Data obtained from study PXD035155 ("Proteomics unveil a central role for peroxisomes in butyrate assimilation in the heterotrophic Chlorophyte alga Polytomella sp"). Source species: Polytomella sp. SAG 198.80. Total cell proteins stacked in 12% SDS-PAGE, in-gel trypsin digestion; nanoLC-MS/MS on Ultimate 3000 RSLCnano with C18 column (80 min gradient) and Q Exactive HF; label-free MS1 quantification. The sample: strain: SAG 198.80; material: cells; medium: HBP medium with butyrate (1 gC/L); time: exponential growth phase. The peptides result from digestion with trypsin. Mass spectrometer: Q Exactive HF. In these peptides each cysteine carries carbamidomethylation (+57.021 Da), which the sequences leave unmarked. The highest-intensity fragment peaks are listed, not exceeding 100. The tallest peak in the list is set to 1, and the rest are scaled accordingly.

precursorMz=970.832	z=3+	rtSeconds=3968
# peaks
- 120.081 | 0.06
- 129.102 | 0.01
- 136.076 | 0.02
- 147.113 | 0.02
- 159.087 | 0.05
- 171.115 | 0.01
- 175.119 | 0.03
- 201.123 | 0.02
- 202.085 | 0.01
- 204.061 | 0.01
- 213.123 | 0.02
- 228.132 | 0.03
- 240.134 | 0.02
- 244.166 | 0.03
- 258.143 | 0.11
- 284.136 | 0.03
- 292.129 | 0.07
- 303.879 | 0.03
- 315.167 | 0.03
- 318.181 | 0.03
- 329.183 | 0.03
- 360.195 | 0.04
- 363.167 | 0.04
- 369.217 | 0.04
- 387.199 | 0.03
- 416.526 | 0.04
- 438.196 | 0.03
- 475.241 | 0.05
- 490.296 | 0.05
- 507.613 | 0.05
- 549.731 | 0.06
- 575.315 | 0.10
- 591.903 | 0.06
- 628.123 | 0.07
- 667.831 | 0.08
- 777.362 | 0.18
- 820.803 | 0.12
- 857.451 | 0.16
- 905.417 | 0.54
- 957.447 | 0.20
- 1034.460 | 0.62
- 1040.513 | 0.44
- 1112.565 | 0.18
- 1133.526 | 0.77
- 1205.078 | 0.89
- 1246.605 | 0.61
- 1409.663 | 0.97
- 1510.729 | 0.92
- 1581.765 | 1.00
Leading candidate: SAVLGFIGSPWTLATYIVEGASSQHYR
Estimated confidence: fairly high, 90%
Other contenders: none in contention
Modifications: none
Elemental formula: C134H200N34O39
Monoisotopic mass: 2909.4712 Da
Backbone bonds with an ion: 12 of 26
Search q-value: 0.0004
Residues the ladder does not order: S1-V3, L4-F6, I7-L13, G20-A21, S22-Q24, H25-Y26
Peaks accounted for:
* 175.12 = y1
* 475.24 = y3
* 777.36 = y6
* 905.42 = y8
* 1034.46 = y9
* 1133.53 = y10
* 1246.61 = y11
* 1409.66 = y12
* 1510.73 = y13
* 1581.77 = y14
* 258.14 = b3
* 575.32 = b6
* 240.13 = b3-H2O
* 284.14 = internal-PW
* 318.18 = internal-LGF
* 120.08 = immonium F
* 136.08 = immonium Y